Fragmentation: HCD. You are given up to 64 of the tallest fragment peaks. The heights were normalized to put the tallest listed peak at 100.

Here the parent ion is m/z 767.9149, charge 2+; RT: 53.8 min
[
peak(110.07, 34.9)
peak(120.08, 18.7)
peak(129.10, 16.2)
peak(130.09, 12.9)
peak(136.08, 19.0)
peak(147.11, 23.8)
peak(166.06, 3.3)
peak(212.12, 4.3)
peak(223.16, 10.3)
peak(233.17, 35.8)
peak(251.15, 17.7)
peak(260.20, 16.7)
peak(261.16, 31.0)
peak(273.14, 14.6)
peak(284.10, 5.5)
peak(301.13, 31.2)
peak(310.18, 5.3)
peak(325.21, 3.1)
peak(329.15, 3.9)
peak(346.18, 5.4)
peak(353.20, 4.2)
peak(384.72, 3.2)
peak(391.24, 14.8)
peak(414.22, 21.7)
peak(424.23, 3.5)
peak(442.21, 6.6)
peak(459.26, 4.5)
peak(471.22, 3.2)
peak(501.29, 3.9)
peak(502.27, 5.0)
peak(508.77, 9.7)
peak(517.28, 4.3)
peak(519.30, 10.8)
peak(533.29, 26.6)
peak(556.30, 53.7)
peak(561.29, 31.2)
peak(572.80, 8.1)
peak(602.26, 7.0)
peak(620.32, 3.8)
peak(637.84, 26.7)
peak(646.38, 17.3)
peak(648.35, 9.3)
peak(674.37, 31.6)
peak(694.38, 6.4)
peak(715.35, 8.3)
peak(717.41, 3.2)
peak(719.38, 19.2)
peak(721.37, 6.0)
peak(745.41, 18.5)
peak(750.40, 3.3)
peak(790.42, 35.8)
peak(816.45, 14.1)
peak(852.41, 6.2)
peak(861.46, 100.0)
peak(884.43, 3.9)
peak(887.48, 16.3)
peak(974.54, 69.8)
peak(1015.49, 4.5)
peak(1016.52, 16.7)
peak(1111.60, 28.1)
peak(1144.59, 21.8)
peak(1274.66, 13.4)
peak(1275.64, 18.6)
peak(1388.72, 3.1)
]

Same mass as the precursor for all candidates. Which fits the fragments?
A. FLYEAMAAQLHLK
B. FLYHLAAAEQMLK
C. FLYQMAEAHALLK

Answer: B, FLYHLAAAEQMLK. b and y ion matches: 11 for A, 27 for B and 12 for C.

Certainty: secure
Annotated peaks: H immonium = 110.07 | F immonium = 120.08 | y1-H2O = 129.10 | y1-NH3 = 130.09 | Y immonium = 136.08 | y1 = 147.11 | internal HL-CO = 223.16 | a2 = 233.17 | internal HL = 251.15 | y2 = 260.20 | b2 = 261.16 | internal YH-CO = 273.14 | internal YH = 301.13 | internal AEQ = 329.15 | y3 = 391.24 | internal LYH = 414.22 | b3 = 424.23 | y4-H2O = 501.29 | y4-NH3 = 502.27 | b9++ = 508.77 | y4 = 519.30 | a4 = 533.29 | y10++ = 556.30 | b4 = 561.29 | b10++ = 572.80 | y11++ = 637.84 | a5 = 646.38 | y5 = 648.35 | b5 = 674.37 | y12++ = 694.38 | y6 = 719.38 | b6 = 745.41 | y7 = 790.42 | b7 = 816.45 | y8 = 861.46 | b8 = 887.48 | y9 = 974.54 | b9 = 1016.52 | y10 = 1111.60 | b10 = 1144.59 | y11 = 1274.66 | b11 = 1275.64 | b12 = 1388.72